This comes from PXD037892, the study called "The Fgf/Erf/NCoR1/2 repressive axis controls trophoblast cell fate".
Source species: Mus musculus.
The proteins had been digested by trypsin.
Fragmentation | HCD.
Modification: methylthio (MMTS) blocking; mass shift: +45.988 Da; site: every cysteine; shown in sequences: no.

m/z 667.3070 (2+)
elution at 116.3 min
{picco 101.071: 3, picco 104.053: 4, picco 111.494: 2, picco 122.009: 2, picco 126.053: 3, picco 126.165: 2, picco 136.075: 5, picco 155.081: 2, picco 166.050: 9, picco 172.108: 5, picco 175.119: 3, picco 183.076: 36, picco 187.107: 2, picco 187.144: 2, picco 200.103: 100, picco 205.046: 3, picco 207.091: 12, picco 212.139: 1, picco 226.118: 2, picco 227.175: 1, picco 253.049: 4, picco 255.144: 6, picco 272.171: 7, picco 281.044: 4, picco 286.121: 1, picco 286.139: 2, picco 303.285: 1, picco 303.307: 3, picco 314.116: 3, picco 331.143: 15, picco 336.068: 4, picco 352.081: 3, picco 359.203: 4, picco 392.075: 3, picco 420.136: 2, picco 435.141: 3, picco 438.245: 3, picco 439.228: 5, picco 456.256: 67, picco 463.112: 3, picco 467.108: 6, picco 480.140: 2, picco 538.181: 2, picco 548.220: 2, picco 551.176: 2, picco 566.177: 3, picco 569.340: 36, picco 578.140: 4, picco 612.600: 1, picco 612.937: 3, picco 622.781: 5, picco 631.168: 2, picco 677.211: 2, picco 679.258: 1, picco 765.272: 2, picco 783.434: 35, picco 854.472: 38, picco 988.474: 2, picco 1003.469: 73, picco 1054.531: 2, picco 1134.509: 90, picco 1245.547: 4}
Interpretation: AQMCADVLPSPR
Certainty: 99%
Error: +0.4 ppm; Intensity explained: 87%; Bonds covered: 9 of 11; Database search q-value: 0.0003; Protein match: DNA topoisomerase 2-alpha (Top2a, Q01320); Location: 1202-1213; Species: Mus musculus; Measured neutral mass: 1332.599 Da
Ion assignments: 101.071 -> imm(Q), 104.053 -> imm(M), 172.108 -> a2, 175.119 -> y1, 183.076 -> b2-NH3, 200.103 -> b2, 253.049 -> int(MC-CO), 255.144 -> y2-NH3, 272.171 -> y2, 281.044 -> int(MC), 286.139 -> int(ADV), 314.116 -> b3-NH3, 331.143 -> b3, 336.068 -> int(CAD), 352.081 -> int(MCA), 359.203 -> y3, 438.245 -> y4-H2O, 439.228 -> y4-NH3, 456.256 -> y4, 463.112 -> b4-NH3, 467.108 -> int(MCAD), 480.140 -> b4, 551.176 -> b5, 569.340 -> y5, 622.781 -> y11-H2O++, 765.272 -> b7, 783.434 -> y7, 854.472 -> y8, 1003.469 -> y9, 1134.509 -> y10, 1245.547 -> y11-NH3